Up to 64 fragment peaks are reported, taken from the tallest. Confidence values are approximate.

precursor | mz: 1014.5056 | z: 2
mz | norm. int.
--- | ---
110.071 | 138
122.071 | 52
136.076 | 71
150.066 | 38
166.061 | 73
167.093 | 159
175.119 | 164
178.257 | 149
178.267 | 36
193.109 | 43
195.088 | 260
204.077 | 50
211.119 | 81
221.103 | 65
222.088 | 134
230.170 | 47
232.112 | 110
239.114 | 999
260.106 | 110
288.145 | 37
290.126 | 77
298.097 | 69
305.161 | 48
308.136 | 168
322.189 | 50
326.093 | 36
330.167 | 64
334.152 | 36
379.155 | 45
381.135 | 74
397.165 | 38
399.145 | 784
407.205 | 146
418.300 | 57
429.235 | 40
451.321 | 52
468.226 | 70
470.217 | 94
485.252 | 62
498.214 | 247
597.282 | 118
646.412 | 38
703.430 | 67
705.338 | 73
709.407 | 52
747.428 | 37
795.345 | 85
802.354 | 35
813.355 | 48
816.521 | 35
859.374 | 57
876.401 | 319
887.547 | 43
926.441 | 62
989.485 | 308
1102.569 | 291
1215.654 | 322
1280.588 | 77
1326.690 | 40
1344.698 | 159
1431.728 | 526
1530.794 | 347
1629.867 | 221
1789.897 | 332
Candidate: THC[Carbamidomethyl]VVSELIIGNGYYFR, probability 0.99
PTMs: carbamidomethylation on C3 | Molecular formula: C92H138N24O26S | Theoretical neutral mass: 2026.9935 Da | Precursor error: +1.6 ppm | Intensity explained: 77% | Bond coverage: 13 of 16 | Species: Mus musculus | Neutral mass: 2026.997 Da
Fragment ions:
- imm H, 110.071
- imm Y, 136.076
- y1, 175.119
- a2, 211.119
- b2-18, 221.103
- int(C[Carbamidomethyl]V-28), 232.112
- b2, 239.114
- int(C[Carbamidomethyl]V), 260.106
- int(HC[Carbamidomethyl]), 298.097
- y2-17, 305.161
- y2, 322.189
- int(SEL), 330.167
- b3-18, 381.135
- int(HC[Carbamidomethyl]V), 397.165
- b3, 399.145
- int(VSEL), 429.235
- y3-17, 468.226
- a4, 470.217
- y3, 485.252
- b4, 498.214
- b5, 597.282
- y5, 705.338
- b7-18, 795.345
- y6-17, 802.354
- b7, 813.355
- y7-17, 859.374
- y7, 876.401
- b8, 926.441
- y8, 989.485
- y9, 1102.569
- y10, 1215.654
- y11-18, 1326.690
- y11, 1344.698
- y12, 1431.728
- y13, 1530.794
- y14, 1629.867
- y15, 1789.897

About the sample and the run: The biological material was derived from Mus musculus. Experimental condition: material: heart. Peptides were produced with trypsin as the protease. Acquisition: HCD on Orbitrap Fusion Lumos.